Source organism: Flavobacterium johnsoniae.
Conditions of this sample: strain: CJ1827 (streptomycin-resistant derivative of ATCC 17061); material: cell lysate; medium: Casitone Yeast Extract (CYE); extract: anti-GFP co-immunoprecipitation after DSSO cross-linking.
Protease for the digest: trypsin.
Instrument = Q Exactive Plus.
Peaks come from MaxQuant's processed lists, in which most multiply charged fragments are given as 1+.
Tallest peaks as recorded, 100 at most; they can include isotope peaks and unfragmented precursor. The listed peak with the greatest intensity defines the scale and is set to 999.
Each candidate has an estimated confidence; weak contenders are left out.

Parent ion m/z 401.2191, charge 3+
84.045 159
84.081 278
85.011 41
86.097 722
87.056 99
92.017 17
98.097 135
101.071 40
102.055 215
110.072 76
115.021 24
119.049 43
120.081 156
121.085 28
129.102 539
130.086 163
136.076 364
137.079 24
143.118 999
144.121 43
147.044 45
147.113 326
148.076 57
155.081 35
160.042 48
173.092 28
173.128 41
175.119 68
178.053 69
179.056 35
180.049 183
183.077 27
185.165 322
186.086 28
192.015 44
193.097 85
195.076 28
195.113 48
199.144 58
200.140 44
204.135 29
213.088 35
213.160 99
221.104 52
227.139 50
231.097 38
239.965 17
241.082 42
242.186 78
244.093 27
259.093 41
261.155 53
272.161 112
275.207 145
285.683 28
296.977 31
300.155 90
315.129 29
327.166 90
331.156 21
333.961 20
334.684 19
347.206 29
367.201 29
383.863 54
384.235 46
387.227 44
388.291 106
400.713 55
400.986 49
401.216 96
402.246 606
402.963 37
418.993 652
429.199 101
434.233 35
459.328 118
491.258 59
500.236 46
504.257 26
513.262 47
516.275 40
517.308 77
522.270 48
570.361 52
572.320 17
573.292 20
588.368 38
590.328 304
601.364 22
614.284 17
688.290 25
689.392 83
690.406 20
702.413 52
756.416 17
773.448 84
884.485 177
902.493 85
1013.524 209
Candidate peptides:
1. [Carbamidomethyl]-IEEANEALKK	85%
Modifications: carbamidomethylation on the N-terminus
Theoretical neutral mass: 1200.6350 Da
Mass error: +0.4 ppm
Backbone bonds with an ion: 9 of 9
Protein's organism: Flavobacterium johnsoniae
Neutral mass: 1200.635 Da
Order not fixed by the main ion series: none
Fragment matches: 84.045 immonium E-H2O; 84.081 immonium K-NH3; 86.097 immonium L/I; 87.056 immonium N; 102.055 immonium E; 129.102 y1-H2O; 130.086 y1-NH3; 143.118 a1; 144.121 a1 isotope; 147.113 y1; 272.161 a2; 275.207 y2; 285.683 y5-H2O++; 300.155 b2; 315.129 int EAN; 387.227 y7++; 388.291 y3; 401.216 precursor+++; 429.199 b3; 459.328 y4; 500.236 b4; 516.275 y9++; 570.361 y5-H2O; 588.368 y5; 614.284 b5; 702.413 y6; 756.416 y7-NH3; 773.448 y7; 884.485 y8-H2O; 902.493 y8; 1013.524 y9-H2O